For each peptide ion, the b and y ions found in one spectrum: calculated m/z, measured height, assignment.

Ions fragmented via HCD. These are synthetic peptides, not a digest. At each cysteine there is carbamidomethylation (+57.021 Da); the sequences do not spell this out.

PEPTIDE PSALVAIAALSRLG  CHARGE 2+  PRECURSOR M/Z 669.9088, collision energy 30
185.092 -> I=10 <b2>; 189.123 -> I=1 <y2>; 256.129 -> I=42 <b3>; 369.213 -> I=64 <b4>; 468.282 -> I=54 <b5>;
539.319 -> I=5 <b6>; 616.378 -> I=17 <y6>; 652.403 -> I=9 <b7>; 687.415 -> I=38 <y7>; 723.440 -> I=5 <b8>;
871.536 -> I=100 <y9>; 970.604 -> I=47 <y10>; 1083.688 -> I=13 <y11>; 1154.726 -> I=9 <y12>; 1241.758 -> I=8 <y13>

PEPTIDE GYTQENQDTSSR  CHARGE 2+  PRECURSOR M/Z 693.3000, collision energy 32
175.119 -> I=15 <y1>; 221.092 -> I=30 <b2>; 262.151 -> I=10 <y2>; 322.140 -> I=14 <b3>; 349.183 -> I=21 <y3>;
404.183 -> I=2 <y7^2>; 450.231 -> I=43 <y4>; 532.734 -> I=2 <y9^2>; 565.258 -> I=38 <y5>; 579.241 -> I=4 <b5>;
583.258 -> I=6 <y10^2>; 693.316 -> I=48 <y6>; 807.359 -> I=83 <y7>; 936.402 -> I=100 <y8>; 1064.460 -> I=34 <y9>;
1165.508 -> I=24 <y10>

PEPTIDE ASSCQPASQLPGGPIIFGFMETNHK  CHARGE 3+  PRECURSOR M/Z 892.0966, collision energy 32
147.113 -> I=9 <y1>; 159.076 -> I=17 <b2>; 284.172 -> I=13 <y2>; 398.215 -> I=12 <y3>; 406.139 -> I=13 <b4>;
534.198 -> I=25 <b5>; 628.305 -> I=14 <y5>; 702.288 -> I=13 <b7>; 759.345 -> I=39 <y6>; 822.914 -> I=47 <y15^2>;
879.456 -> I=17 <y16^2>; 906.414 -> I=22 <y7>; 917.378 -> I=15 <b9>; 963.435 -> I=82 <y8>; 1030.462 -> I=20 <b10>;
1071.046 -> I=22 <y20^2>; 1110.504 -> I=100 <y9>; 1223.588 -> I=48 <y10>; 1241.558 -> I=21 <b13>; 1433.725 -> I=10 <y12>;
1451.695 -> I=10 <b15>; 1547.767 -> I=10 <y14>; 1644.820 -> I=61 <y15>; 1757.904 -> I=12 <y16>

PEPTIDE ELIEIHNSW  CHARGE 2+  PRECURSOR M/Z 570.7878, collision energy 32
205.097 -> I=39 <y1>; 243.134 -> I=100 <b2>; 292.129 -> I=19 <y2>; 356.218 -> I=9 <b3>; 393.182 -> I=2 <y6^2>;
406.172 -> I=11 <y3>; 449.725 -> I=8 <y7^2>; 485.261 -> I=6 <b4>; 543.231 -> I=88 <y4>; 656.315 -> I=51 <y5>;
735.404 -> I=4 <b6>; 785.358 -> I=75 <y6>; 849.446 -> I=2 <b7>; 898.442 -> I=54 <y7>; 936.479 -> I=4 <b8>;
1011.526 -> I=2 <y8>

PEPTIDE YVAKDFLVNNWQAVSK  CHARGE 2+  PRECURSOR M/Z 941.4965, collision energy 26
234.145 -> I=71 <y2>; 263.139 -> I=43 <b2>; 333.213 -> I=14 <y3>; 404.250 -> I=43 <y4>; 532.309 -> I=29 <y5>;
577.298 -> I=43 <b5>; 724.366 -> I=29 <b6>; 774.912 -> I=57 <y13^2>; 775.394 -> I=57 <b13^2>; 810.431 -> I=100 <y14^2>;
832.431 -> I=14 <y7>; 837.451 -> I=43 <b7>; 936.519 -> I=57 <b8>; 946.474 -> I=100 <y8>; 1045.542 -> I=71 <y9>;
1158.627 -> I=43 <y10>; 1305.695 -> I=43 <y11>; 1420.722 -> I=43 <y12>

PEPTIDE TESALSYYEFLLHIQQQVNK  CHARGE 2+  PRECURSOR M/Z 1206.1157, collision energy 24
231.098 -> I=8 <b2>; 261.156 -> I=49 <y2>; 318.130 -> I=8 <b3>; 360.224 -> I=25 <y3>; 389.167 -> I=17 <b4>;
488.283 -> I=22 <y4>; 502.251 -> I=13 <b5>; 589.283 -> I=11 <b6>; 616.341 -> I=27 <y5>; 744.400 -> I=44 <y6>;
752.346 -> I=12 <b7>; 830.446 -> I=12 <y13^2>; 857.484 -> I=38 <y7>; 911.978 -> I=11 <y14^2>; 915.409 -> I=10 <b8>;
955.494 -> I=28 <y15^2>; 994.543 -> I=100 <y8>; 1012.036 -> I=17 <y16^2>; 1044.452 -> I=15 <b9>; 1047.555 -> I=18 <y17^2>;
1076.042 -> I=14 <b18^2>; 1091.071 -> I=27 <y18^2>; 1107.627 -> I=62 <y9>; 1133.063 -> I=7 <b19^2>; 1191.520 -> I=7 <b10>;
1220.711 -> I=38 <y10>; 1304.604 -> I=19 <b11>; 1367.779 -> I=30 <y11>; 1417.689 -> I=7 <b12>; 1496.822 -> I=30 <y12>;
1554.747 -> I=23 <b13>; 1659.885 -> I=50 <y13>; 1667.832 -> I=29 <b14>; 1795.890 -> I=14 <b15>; 1822.949 -> I=14 <y14>;
1909.981 -> I=18 <y15>; 1923.949 -> I=19 <b16>

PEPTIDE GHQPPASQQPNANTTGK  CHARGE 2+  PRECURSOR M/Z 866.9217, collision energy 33
147.113 -> I=2 <y1>; 195.088 -> I=88 <b2>; 204.134 -> I=8 <y2>; 305.182 -> I=11 <y3>; 323.146 -> I=100 <b3>;
406.230 -> I=8 <y4>; 420.199 -> I=3 <b4>; 520.273 -> I=6 <y5>; 588.289 -> I=1 <b6>; 591.310 -> I=5 <y6>;
657.326 -> I=11 <y13^2>; 705.353 -> I=2 <y7>; 705.852 -> I=82 <y14^2>; 802.405 -> I=41 <y8>; 930.464 -> I=8 <y9>;
931.438 -> I=9 <b9>; 1058.522 -> I=4 <y10>; 1145.555 -> I=9 <y11>; 1216.592 -> I=5 <y12>; 1313.644 -> I=15 <y13>;
1410.697 -> I=95 <y14>

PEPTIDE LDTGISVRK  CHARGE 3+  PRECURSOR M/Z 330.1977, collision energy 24
147.113 -> I=5 <y1>; 229.118 -> I=13 <b2>; 245.161 -> I=6 <y4^2>; 301.703 -> I=8 <y5^2>; 303.214 -> I=5 <y2>;
330.214 -> I=32 <y6^2>; 380.737 -> I=65 <y7^2>; 387.187 -> I=5 <b4>; 402.282 -> I=9 <y3>; 438.251 -> I=100 <y8^2>;
489.314 -> I=78 <y4>; 602.398 -> I=14 <y5>; 659.420 -> I=47 <y6>

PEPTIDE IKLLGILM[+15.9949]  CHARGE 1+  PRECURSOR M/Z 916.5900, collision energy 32
166.053 -> I=14 <y1>; 242.186 -> I=21 <b2>; 279.137 -> I=53 <y2>; 355.270 -> I=38 <b3>; 392.221 -> I=3 <y3>;
449.243 -> I=17 <y4>; 468.354 -> I=14 <b4>; 525.376 -> I=67 <b5>; 562.327 -> I=24 <y5>; 638.460 -> I=100 <b6>;
675.411 -> I=12 <y6>; 751.544 -> I=46 <b7>; 803.506 -> I=5 <y7>

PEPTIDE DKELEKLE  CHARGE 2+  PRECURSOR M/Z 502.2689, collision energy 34
148.060 -> I=100 <y1>; 244.129 -> I=31 <b2>; 261.145 -> I=31 <y2>; 373.172 -> I=31 <b3>; 380.708 -> I=2 <y6^2>;
389.239 -> I=29 <y3>; 428.742 -> I=15 <b7^2>; 444.755 -> I=31 <y7^2>; 486.256 -> I=12 <b4>; 518.282 -> I=26 <y4>;
615.298 -> I=13 <b5>; 631.366 -> I=29 <y5>; 743.393 -> I=17 <b6>; 760.409 -> I=34 <y6>; 856.477 -> I=6 <b7>

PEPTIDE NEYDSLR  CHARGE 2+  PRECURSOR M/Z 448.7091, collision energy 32
175.119 -> I=14 <y1>; 244.093 -> I=18 <b2>; 288.203 -> I=5 <y2>; 375.235 -> I=45 <y3>; 407.156 -> I=3 <b3>;
490.262 -> I=75 <y4>; 653.325 -> I=100 <y5>; 782.368 -> I=12 <y6>